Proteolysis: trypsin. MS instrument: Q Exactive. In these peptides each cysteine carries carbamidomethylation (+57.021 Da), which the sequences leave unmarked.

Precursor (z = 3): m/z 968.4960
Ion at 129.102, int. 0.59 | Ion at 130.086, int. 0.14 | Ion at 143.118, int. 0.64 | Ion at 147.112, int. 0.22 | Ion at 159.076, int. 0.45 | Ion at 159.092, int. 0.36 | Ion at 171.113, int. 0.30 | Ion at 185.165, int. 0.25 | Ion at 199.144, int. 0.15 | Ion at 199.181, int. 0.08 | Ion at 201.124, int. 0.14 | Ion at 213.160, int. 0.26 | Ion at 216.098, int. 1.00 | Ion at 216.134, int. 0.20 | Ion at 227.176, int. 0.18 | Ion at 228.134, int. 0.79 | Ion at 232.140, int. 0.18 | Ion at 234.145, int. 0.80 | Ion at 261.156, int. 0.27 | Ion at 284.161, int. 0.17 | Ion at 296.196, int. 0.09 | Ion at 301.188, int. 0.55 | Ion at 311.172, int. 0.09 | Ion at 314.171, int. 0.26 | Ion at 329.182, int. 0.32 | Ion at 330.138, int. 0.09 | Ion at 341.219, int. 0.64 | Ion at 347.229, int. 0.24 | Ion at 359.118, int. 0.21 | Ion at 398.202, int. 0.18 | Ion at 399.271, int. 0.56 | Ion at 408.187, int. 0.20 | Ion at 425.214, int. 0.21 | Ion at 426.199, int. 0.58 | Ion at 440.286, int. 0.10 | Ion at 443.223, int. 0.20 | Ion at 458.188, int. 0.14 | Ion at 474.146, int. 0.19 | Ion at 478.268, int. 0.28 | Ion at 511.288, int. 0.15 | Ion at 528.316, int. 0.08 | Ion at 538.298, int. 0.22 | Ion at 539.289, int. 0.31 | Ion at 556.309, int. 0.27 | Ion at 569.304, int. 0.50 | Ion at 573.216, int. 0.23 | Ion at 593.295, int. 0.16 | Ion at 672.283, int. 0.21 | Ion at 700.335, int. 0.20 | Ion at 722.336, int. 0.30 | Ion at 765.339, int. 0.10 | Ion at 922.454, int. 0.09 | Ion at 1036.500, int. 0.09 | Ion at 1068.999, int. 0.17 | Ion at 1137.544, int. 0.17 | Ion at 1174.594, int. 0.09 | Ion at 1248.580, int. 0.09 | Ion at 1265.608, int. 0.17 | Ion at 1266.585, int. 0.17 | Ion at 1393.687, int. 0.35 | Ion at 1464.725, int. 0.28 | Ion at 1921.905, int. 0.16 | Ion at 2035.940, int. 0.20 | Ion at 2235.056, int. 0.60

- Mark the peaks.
  147.112 -> y1, 234.145 -> y2, 347.229 -> y3, 478.268 -> y4, 593.295 -> y5, 722.336 -> y6, 922.454 -> y8, 1036.500 -> y9, 1137.544 -> y10, 1265.608 -> y11, 1393.687 -> y12, 1464.725 -> y13, 1921.905 -> y18, 2235.056 -> y21, 1174.594 -> y22 2+, 159.076 -> b2, 216.098 -> b3, 329.182 -> b4, 443.223 -> b5, 556.309 -> b6, 129.102 -> y1-H2O, 130.086 -> y1-NH3, 216.134 -> y2-H2O, 1248.580 -> y11-NH3, 311.172 -> b4-H2O, 425.214 -> b5-H2O, 426.199 -> b5-NH3, 538.298 -> b6-H2O, 539.289 -> b6-NH3, 301.188 -> a4, 528.316 -> a6, 143.118 -> internal GI-CO, 171.113 -> internal GI, 185.165 -> internal IV-CO, 199.144 -> internal VV, 199.181 -> internal LI-CO, 201.124 -> internal SI, 213.160 -> internal IV, 227.176 -> internal LI, 228.134 -> internal IN, 314.171 -> internal VVD, 341.219 -> internal INL, 359.118 -> internal DAGD, 440.286 -> internal NLIV

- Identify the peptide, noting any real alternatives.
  {"SAGINLIVVDAGDDVAKQTNSIEDMISK": "high"}

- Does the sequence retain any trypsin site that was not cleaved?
  Missed cleavages: 1; C-terminal to K17.

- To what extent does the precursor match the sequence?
  Error in ppm: +2.3 (calculated m/z 968.4937).